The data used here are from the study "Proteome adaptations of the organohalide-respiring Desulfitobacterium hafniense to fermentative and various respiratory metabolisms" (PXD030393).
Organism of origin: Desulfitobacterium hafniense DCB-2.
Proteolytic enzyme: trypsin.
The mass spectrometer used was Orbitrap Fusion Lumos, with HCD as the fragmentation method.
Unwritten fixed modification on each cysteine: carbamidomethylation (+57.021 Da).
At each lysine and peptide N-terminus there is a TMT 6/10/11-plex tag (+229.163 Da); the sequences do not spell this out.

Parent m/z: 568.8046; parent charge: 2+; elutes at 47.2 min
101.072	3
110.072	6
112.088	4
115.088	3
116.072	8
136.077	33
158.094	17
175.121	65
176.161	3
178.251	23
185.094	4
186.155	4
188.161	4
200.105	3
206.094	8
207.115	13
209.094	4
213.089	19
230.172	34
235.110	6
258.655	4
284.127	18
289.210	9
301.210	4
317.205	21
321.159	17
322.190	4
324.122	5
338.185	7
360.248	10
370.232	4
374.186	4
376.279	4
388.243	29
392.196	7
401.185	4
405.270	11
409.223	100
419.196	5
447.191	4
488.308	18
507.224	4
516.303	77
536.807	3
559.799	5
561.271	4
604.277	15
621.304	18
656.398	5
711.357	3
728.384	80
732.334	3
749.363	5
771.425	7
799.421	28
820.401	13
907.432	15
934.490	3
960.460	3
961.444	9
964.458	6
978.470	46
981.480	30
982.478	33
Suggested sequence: SAQPDAYR
Conf.: 0.99
Modified residues: only the fixed ones
Formula: C46[13C]4H78N13[15N]O16
Calculated monoisotopic mass: 1135.5825 Da
Precursor error: +10.7 ppm
Bonds covered: 6 of 7
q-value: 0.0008
From protein: Methyltransferase type 11 (Dhaf_2166, B8FSI9)
Location: 214-221
Measured neutral mass: 1135.595 Da
Order not shown by the fragments: P4-D5
Explained peaks: y3 = 409.223, b5 = 728.384, b3 = 516.303, y1 = 175.121, whole tag = 230.172, immonium Y = 136.077, b2 = 388.243, b6 = 799.421, b1 = 317.205, internal PD = 213.089, internal PDA = 284.127, y5 = 621.304, a3 = 488.308, y2-NH3 = 321.159, y1-NH3 = 158.094, y5-NH3 = 604.277, internal AY-CO = 207.115, y7 = 820.401, a2 = 360.248, a1 = 289.210, a6 = 771.425, y3-NH3 = 392.196, y2 = 338.185, internal AY = 235.110, y6 = 749.363, precursor-H2O^2 = 559.799, b2-H2O = 370.232, y4-NH3 = 507.224, internal PD-CO = 185.094, immonium R-NH3 = 112.088, internal PDAY = 447.191, internal AQ = 200.105, immonium Q = 101.072, y6-NH3 = 732.334, b5-NH3 = 711.357